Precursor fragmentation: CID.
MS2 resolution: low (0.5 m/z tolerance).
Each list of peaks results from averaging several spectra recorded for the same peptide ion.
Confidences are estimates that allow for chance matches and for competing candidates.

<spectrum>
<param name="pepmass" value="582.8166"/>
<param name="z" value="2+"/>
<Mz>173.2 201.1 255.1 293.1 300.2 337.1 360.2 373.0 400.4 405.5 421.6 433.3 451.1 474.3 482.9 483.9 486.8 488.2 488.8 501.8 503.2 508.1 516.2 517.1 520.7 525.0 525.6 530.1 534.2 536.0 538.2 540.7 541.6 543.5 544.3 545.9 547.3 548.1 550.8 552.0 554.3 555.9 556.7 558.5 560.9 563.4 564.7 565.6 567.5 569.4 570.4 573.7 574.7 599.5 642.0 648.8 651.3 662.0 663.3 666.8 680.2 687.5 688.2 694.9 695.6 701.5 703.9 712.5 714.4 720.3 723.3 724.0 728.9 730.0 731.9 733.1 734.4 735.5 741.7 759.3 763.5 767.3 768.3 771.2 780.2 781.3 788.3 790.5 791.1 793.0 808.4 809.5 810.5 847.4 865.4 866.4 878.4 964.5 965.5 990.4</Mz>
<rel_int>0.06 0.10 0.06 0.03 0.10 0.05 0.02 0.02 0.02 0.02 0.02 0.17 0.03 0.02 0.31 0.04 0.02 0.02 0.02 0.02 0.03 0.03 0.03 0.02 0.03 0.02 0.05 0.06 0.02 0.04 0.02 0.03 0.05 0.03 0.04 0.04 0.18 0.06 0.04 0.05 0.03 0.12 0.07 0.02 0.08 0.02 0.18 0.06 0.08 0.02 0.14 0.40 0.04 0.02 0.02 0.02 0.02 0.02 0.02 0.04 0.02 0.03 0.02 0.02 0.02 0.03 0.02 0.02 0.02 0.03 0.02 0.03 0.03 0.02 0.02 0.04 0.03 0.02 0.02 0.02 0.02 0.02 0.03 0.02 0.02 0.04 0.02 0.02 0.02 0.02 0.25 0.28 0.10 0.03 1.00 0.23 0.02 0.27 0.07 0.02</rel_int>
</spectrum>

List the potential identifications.
1. TVVPTSEYLR 95%

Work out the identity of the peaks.
a2 = 173.2; b2 = 201.1; b3 = 300.2; y3-H2O or y7^2+ = 433.3; y8^2+ = 482.9; b6-H2O = 567.5; p-H2O^2+ = 573.7; y6 = 768.3; y7-H2O = 847.4; y7 = 865.4; y7 isotope = 866.4; y8 = 964.5; y8 isotope = 965.5; b9 = 990.4

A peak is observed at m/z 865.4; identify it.
The peak at m/z 865.4 belongs to y7, i.e. the last 7 residues (PTSEYLR), charge 1+.

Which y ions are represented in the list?
y6, y7 and y8.